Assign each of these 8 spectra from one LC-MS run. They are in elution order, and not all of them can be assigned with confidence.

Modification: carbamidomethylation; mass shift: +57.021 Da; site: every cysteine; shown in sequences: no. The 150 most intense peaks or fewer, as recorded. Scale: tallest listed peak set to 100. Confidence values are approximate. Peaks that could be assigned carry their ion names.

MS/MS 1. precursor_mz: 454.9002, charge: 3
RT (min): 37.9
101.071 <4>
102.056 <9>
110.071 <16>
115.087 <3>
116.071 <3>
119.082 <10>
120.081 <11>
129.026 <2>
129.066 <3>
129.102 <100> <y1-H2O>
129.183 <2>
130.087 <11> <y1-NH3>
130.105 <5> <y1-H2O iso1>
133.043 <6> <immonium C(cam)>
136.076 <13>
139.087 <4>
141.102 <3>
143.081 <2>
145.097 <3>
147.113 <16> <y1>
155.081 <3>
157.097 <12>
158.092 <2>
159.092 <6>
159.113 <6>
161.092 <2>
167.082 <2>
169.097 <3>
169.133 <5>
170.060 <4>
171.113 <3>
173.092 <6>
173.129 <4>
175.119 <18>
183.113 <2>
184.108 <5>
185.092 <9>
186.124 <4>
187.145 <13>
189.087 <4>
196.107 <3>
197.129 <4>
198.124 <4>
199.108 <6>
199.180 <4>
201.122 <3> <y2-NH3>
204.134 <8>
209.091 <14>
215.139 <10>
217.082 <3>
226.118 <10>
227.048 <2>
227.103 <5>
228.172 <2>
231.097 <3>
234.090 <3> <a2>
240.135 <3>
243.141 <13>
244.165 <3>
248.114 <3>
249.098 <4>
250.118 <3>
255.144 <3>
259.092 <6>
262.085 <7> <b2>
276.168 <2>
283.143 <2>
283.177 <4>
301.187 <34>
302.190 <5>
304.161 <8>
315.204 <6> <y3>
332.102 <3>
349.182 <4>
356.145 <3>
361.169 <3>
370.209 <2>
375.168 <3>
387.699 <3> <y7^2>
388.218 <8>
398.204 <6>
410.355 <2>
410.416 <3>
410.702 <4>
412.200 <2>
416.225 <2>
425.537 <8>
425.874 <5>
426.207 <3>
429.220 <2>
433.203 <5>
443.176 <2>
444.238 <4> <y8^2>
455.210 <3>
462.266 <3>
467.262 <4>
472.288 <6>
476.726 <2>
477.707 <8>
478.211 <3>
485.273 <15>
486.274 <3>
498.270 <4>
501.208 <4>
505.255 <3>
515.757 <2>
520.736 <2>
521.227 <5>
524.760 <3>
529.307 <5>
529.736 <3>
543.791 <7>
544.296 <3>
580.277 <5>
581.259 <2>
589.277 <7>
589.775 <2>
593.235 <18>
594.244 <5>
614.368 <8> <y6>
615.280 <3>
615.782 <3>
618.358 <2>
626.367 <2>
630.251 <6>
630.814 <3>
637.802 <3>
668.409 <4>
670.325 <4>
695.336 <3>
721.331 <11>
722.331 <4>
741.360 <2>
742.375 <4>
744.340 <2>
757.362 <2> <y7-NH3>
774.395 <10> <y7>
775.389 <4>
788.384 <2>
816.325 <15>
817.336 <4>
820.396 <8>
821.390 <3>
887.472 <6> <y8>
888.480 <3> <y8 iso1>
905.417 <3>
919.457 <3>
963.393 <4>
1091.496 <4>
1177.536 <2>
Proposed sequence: TCTLLCGNKPAK
Confidence: 0.85
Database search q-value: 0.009
Observed mass: 1361.679 Da
Residues whose order the peaks leave open: T1-C2, T3-L4, G7-K9, P10-A11

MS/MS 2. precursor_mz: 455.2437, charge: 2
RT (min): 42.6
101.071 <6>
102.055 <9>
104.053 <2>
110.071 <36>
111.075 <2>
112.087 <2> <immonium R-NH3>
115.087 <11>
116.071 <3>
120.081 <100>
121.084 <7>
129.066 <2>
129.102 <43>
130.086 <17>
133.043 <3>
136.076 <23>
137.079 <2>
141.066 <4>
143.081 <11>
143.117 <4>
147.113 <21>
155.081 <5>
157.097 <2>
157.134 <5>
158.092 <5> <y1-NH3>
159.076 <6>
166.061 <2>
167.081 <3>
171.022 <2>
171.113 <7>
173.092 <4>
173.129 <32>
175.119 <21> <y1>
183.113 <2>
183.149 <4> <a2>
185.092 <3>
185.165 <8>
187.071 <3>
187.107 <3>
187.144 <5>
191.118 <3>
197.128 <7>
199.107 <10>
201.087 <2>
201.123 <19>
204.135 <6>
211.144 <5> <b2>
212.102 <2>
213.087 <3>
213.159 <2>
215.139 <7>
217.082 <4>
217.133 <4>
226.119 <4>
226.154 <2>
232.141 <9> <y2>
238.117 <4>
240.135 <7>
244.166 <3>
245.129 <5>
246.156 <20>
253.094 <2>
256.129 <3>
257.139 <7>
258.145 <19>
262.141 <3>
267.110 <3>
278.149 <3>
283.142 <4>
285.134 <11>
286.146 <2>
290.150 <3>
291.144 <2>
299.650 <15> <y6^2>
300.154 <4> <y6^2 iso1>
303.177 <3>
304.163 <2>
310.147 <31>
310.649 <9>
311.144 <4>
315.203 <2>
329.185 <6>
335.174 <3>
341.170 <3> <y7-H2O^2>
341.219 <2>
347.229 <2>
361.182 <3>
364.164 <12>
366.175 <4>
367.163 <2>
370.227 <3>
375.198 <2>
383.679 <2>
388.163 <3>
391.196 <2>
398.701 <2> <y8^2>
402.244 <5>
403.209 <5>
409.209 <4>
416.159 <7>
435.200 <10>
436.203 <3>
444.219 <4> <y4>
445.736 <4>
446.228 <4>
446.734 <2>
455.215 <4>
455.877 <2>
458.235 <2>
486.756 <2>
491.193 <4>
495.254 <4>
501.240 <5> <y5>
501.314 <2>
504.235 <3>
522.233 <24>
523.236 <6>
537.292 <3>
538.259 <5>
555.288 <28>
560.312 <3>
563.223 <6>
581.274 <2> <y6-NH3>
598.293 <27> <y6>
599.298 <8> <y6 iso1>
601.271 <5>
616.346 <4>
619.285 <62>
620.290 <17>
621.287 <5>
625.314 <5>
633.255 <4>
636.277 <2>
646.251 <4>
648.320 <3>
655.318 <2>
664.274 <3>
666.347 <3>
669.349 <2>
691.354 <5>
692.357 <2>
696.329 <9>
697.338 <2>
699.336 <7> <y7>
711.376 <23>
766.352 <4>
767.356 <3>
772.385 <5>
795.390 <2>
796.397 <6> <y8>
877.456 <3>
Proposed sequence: IPTPGPDGR
Confidence: 0.90
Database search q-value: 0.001
Observed mass: 908.473 Da
Residues whose order the peaks leave open: P6-D7

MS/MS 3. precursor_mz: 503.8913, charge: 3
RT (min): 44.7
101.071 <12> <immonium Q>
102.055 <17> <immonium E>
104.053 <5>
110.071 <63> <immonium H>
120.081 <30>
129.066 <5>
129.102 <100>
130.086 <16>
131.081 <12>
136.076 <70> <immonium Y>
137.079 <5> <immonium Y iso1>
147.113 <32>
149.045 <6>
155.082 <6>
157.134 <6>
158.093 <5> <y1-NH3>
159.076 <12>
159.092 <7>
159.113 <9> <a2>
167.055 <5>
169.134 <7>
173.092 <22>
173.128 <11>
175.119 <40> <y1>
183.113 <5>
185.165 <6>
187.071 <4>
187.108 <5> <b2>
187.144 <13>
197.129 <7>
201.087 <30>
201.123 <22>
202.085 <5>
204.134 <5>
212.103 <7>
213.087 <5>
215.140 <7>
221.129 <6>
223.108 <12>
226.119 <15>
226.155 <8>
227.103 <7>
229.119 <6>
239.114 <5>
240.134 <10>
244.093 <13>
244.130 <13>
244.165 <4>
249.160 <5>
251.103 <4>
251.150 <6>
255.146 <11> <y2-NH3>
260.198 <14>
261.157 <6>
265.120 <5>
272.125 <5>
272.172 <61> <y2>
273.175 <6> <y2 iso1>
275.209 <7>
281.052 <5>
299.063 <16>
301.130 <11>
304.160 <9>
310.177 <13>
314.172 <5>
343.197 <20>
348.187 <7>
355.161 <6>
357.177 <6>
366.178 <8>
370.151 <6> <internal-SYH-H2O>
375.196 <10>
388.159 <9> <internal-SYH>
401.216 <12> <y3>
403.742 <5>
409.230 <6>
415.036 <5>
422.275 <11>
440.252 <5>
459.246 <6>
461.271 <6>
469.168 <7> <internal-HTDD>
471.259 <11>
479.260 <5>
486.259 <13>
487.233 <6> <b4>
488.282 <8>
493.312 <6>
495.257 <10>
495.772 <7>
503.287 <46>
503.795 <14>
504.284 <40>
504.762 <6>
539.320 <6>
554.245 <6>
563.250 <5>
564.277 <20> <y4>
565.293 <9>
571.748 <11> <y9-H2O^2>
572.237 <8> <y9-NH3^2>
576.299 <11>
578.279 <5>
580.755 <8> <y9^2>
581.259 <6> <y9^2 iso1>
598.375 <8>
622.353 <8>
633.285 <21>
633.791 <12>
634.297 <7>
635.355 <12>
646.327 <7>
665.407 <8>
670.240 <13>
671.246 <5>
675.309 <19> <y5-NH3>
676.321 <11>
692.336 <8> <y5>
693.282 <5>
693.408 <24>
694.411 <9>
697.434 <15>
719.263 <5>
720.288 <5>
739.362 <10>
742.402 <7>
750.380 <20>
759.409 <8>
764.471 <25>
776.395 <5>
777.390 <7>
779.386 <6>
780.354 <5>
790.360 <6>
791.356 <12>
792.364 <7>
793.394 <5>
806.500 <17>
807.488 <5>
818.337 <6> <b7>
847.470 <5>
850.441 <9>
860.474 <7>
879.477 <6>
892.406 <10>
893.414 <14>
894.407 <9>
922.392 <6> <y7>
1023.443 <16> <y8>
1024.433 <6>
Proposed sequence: VSYHTDDQYEPR
Confidence: 0.98
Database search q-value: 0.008
Observed mass: 1508.652 Da
Residues whose order the peaks leave open: V1-S2

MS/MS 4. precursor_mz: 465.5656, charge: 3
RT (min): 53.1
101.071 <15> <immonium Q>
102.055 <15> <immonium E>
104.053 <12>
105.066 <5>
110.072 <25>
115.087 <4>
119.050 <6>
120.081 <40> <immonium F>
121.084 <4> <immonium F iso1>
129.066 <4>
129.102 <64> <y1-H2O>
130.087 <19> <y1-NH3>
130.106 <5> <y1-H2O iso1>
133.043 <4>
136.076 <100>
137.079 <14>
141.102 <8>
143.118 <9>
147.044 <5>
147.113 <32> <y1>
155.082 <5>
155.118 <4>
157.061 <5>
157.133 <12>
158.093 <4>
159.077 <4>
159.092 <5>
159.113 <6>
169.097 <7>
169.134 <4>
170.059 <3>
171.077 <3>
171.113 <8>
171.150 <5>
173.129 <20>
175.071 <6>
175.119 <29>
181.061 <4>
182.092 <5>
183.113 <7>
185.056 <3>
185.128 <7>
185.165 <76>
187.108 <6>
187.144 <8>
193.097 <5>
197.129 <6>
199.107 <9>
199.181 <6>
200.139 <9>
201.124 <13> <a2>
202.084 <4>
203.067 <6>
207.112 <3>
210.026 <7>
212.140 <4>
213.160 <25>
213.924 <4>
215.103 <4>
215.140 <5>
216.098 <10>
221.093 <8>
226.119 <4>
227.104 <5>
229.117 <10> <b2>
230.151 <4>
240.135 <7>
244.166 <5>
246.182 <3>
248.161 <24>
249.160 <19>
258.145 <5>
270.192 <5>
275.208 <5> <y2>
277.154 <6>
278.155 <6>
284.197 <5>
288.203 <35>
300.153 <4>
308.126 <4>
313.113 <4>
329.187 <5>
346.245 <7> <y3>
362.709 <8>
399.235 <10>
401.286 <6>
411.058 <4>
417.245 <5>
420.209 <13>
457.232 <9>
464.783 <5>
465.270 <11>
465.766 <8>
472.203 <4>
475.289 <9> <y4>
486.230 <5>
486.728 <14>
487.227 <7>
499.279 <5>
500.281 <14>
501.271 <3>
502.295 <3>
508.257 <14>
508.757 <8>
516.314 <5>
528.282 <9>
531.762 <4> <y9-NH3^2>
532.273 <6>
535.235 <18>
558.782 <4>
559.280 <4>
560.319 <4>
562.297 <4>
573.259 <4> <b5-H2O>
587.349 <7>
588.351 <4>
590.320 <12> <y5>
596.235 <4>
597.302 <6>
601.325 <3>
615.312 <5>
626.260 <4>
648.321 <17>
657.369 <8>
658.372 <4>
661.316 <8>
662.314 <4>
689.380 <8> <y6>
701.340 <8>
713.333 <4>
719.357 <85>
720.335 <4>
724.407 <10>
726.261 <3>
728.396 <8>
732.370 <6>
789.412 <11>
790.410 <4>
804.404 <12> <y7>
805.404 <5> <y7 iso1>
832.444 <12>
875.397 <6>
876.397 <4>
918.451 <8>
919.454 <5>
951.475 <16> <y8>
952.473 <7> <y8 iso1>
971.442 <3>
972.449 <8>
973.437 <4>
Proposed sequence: IDSQFDVDEAKK
Confidence: 0.90
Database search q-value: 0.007
Observed mass: 1393.675 Da
Residues whose order the peaks leave open: I1-D2, S3-Q4
Further peaks fit a co-eluting peptide: VIALDGDTK (2+), giving b2 213.160, y2 248.161, b3 284.197, y4 420.209, y5 535.235, y6 648.321, y7 719.357, y8 832.444

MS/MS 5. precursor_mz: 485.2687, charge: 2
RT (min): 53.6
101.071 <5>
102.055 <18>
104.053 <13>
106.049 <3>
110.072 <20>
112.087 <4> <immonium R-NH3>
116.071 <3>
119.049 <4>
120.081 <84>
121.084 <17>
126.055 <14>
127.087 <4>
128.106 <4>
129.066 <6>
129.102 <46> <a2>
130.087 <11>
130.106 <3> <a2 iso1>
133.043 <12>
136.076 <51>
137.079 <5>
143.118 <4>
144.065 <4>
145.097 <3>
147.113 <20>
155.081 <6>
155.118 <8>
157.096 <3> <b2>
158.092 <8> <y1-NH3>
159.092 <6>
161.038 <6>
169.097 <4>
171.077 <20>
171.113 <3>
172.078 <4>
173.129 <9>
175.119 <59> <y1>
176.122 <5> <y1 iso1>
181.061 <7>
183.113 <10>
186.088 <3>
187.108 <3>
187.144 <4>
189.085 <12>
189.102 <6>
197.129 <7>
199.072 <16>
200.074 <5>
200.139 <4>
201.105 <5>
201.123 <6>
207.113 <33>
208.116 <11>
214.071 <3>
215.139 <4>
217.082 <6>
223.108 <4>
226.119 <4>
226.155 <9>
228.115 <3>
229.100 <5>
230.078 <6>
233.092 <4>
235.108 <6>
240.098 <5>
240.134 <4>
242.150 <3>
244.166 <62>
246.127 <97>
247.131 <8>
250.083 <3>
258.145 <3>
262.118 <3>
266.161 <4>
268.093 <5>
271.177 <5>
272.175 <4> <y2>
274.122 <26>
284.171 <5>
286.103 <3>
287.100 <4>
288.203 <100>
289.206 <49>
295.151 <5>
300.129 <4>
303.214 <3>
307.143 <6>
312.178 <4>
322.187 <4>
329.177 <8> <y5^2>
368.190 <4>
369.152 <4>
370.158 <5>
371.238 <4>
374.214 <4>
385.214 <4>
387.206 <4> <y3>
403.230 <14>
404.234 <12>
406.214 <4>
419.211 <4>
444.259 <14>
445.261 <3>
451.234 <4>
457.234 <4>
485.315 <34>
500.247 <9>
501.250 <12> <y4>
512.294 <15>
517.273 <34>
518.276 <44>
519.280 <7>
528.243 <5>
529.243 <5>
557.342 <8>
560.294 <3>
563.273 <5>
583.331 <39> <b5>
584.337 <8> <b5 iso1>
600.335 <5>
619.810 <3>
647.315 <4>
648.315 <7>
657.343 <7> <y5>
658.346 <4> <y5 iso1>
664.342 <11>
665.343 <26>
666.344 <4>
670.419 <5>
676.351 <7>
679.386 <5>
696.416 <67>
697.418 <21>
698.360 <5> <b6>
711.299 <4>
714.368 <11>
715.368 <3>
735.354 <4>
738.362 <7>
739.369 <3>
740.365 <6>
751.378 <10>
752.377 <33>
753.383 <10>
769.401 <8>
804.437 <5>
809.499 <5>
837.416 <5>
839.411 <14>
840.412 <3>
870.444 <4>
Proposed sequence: GVRRNDPR
Confidence: 0.35
Observed mass: 968.523 Da

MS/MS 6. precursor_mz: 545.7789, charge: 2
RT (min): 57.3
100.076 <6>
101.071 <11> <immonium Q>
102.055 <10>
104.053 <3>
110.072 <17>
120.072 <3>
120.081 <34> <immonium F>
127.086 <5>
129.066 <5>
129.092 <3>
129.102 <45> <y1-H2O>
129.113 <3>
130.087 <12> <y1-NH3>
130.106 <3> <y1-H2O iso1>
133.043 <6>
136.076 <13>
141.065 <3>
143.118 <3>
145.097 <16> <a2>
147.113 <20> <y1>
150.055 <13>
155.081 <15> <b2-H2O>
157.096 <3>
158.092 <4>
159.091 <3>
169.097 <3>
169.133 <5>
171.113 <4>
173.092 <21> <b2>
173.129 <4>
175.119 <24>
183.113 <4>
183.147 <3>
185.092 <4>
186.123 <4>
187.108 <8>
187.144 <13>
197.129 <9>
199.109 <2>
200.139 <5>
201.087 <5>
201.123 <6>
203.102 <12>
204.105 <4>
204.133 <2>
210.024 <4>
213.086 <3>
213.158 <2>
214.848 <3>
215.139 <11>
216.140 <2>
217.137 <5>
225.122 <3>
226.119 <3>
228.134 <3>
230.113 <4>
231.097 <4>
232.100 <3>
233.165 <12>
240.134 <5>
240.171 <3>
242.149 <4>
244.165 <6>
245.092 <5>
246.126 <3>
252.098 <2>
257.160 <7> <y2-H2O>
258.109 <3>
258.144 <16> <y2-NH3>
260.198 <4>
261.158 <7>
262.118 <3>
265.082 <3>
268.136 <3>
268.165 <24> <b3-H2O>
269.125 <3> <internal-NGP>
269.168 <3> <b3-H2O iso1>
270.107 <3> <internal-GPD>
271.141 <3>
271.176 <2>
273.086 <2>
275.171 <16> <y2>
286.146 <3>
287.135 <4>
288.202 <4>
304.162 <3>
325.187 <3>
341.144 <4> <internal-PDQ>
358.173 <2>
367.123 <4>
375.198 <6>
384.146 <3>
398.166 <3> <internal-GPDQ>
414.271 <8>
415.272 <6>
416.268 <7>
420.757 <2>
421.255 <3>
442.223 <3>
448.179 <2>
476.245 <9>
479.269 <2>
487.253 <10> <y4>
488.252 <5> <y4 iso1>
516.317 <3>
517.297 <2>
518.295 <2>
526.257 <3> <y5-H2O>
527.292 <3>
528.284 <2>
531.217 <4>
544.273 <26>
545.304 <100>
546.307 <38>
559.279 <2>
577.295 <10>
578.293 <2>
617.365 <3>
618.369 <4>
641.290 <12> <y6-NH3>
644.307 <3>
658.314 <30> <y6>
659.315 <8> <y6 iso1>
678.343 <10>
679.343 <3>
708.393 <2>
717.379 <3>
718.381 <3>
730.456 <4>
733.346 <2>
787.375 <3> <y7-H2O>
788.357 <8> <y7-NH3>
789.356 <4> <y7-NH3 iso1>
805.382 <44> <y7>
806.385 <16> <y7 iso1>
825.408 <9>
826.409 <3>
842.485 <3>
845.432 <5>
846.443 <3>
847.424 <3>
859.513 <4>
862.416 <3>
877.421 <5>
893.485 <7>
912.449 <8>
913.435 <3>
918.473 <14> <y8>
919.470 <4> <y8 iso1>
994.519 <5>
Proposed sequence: ATIFNGPDQK
Confidence: 0.95
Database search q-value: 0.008
Observed mass: 1089.543 Da
Residues whose order the peaks leave open: A1-T2, N5-G6, P7-D8

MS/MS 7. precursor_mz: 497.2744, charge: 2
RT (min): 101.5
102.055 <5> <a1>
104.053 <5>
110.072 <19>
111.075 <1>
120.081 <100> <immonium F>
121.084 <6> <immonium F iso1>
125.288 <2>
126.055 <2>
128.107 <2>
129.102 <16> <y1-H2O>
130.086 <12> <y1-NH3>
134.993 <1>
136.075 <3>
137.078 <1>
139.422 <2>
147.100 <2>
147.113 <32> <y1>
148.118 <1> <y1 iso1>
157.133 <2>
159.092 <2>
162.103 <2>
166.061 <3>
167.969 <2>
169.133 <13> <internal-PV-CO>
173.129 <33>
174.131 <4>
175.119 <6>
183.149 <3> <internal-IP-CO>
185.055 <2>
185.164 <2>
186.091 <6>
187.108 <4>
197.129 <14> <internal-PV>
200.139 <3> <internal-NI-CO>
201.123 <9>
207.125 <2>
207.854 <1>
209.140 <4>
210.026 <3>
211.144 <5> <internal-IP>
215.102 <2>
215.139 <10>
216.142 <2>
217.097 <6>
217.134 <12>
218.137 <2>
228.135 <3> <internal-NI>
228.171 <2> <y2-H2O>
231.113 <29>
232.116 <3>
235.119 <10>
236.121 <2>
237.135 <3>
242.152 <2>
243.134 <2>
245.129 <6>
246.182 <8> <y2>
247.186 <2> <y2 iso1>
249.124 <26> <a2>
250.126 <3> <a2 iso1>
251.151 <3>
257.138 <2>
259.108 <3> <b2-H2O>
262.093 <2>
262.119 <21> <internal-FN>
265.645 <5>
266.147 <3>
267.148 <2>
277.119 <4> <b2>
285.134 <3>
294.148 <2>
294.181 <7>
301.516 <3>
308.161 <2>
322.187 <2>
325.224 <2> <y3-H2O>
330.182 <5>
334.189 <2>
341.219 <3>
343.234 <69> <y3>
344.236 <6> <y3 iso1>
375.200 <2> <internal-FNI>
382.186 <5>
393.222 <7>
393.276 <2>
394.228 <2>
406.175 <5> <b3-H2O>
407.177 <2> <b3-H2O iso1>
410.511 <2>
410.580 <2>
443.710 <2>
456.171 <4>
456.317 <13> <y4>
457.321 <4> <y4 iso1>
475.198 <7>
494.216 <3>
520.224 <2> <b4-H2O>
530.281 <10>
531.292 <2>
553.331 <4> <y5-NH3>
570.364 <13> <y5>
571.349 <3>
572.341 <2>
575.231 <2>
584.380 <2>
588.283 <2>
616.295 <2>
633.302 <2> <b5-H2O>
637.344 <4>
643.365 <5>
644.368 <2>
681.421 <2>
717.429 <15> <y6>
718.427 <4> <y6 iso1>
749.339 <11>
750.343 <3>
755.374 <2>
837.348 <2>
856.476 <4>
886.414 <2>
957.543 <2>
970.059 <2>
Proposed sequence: EFFNIPVK
Confidence: 0.98
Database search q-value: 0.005
Observed mass: 992.534 Da
Residues whose order the peaks leave open: E1-F2

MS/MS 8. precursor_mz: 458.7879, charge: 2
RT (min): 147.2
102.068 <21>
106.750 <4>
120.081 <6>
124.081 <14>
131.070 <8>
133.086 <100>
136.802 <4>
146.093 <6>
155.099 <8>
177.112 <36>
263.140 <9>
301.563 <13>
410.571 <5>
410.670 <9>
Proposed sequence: unidentified
Observed mass: 915.561 Da

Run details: The sample analysed here came from Dreissena rostriformis bugensis. Protease for the digest: trypsin. For these measurements the instrument was Q Exactive HF-X.